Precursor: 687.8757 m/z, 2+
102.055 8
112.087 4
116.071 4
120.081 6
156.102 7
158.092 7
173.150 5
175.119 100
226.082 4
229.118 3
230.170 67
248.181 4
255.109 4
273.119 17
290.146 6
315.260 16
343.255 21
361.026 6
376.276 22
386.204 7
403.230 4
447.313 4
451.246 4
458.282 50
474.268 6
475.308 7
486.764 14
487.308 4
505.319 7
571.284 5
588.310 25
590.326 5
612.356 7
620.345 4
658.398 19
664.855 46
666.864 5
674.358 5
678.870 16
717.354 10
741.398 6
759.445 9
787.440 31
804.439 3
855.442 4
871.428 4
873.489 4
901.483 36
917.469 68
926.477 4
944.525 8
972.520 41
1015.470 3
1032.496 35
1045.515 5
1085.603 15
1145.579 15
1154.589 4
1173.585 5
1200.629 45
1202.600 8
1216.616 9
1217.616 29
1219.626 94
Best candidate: (tmt)-LDK(lac)ENAIDR [very low]; (tmt)-LDK(lac)ENALDR [very low]
Ion assignments for the first candidate:
175.119 y1
917.469 y7
230.170 cleaved tag
458.282 b2
1200.629 b8
972.520 b6
901.483 b5
1032.496 y8
787.440 b4
588.310 y5
343.255 b1
658.398 b3
273.119 y2-NH3
678.870 precursor-H2O²⁺
315.260 a1
1085.603 b7
486.764 b6²⁺
717.354 y6
759.445 a4
944.525 a6
102.055 immonium E
386.204 y3-NH3
158.092 y1-NH3
290.146 y2
474.268 y4
571.284 y5-NH3
451.246 b5²⁺
403.230 y3
112.087 immonium R-NH3
873.489 a5
1015.470 y8-NH3
229.118 int ID

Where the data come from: The sample was obtained from Mus musculus. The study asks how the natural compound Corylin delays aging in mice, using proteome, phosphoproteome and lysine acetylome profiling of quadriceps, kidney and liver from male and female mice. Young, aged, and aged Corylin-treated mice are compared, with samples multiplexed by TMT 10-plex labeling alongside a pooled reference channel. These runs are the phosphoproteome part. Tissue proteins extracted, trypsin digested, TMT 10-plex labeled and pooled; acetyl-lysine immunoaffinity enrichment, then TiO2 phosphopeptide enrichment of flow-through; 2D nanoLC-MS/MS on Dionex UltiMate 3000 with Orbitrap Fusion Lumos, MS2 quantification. The digesting enzyme was trypsin. The instrument in this experiment was Orbitrap Fusion Lumos.